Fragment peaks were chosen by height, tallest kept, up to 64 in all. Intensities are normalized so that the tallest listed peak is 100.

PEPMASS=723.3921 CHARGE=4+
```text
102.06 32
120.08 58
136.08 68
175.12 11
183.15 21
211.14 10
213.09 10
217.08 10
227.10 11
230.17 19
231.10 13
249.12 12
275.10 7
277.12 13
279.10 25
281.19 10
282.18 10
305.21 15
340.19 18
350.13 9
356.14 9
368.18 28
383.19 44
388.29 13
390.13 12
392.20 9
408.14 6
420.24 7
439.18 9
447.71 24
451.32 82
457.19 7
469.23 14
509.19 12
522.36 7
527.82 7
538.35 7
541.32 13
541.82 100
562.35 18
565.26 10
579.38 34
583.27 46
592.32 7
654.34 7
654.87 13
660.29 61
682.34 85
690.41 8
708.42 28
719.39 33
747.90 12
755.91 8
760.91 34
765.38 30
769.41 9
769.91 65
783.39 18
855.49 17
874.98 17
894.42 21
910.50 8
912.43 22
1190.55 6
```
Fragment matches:
E immonium 102.06
F immonium 120.08
internal PIA 282.18
intact tag 305.21
internal PEE 356.14
b1+ 420.24
y1+ 451.32
internal PEET 457.19
b4++ 541.82
y2-NH3+ 562.35
y2+ 579.38
b6++ 654.87
y3-H2O+ 690.41
y3+ 708.42
b7++ 719.39
b8-H2O++ 760.91
b8++ 769.91
y4+ 855.49
b10++ 874.98
b11++ 910.50
Proposed peptide: (+304.21)-DETK(+304.21)PEETPIASEFEQK(+304.21) (0.99)
Modifications: a TMTpro tag on the N-terminus, a TMTpro tag on K4 and a TMTpro tag on K17
Molecular formula: C109[13C]21H207N23[15N]6O43
Calculated mass: 2889.5429 Da
Precursor mass error: -1.3 ppm
Matched intensity: 42%
From protein: Dehydrin ERD14 (ERD14, P42763)
Protein's organism: Arabidopsis thaliana
Precursor neutral mass: 2889.539 Da

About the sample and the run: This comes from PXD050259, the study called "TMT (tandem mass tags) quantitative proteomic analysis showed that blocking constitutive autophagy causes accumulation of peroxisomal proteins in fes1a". The sample material stems from Arabidopsis thaliana. Experimental condition: material: seedlings; medium: MS solid medium. The sample was digested using trypsin. Peptides were fragmented with HCD and the spectra were recorded on Q Exactive HF.